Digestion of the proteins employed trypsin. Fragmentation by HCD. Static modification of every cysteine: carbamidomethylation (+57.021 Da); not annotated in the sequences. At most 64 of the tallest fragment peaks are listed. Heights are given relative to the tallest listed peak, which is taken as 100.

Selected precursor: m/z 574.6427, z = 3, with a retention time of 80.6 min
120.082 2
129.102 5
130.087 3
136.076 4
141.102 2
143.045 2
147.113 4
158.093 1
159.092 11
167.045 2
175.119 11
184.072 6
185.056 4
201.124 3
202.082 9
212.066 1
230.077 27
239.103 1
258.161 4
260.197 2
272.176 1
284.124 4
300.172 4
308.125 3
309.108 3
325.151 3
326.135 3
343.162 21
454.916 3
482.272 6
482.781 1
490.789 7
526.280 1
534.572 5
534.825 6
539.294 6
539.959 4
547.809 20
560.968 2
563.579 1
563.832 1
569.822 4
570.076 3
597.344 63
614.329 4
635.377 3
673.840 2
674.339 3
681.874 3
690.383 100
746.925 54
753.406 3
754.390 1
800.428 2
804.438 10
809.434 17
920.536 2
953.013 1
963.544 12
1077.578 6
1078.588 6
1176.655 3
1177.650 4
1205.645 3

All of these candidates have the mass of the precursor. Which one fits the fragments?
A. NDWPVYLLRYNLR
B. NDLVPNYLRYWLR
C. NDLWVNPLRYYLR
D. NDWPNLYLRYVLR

C, that is, NDLWVNPLRYYLR.

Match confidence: very high
Matched peaks:
175.12  y1+
614.33  y4+
490.79  y7++
547.81  y8++
597.34  y9++
690.38  y10++
746.93  y11++
804.44  y12++
230.08  b2+
343.16  b3+
158.09  y1-NH3+
753.41  y5-NH3+
963.54  y7-NH3+
482.27  y7-NH3++
1077.58  y8-NH3+
539.29  y8-NH3++
1176.66  y9-NH3+
681.87  y10-NH3++
212.07  b2-H2O+
325.15  b3-H2O+
326.14  b3-NH3+
202.08  a2+
272.18  int LW-CO
300.17  int LW
136.08  imm(Y)
159.09  imm(W)
1078.59  y8-NH3+ 13C
1177.65  y9-NH3+ 13C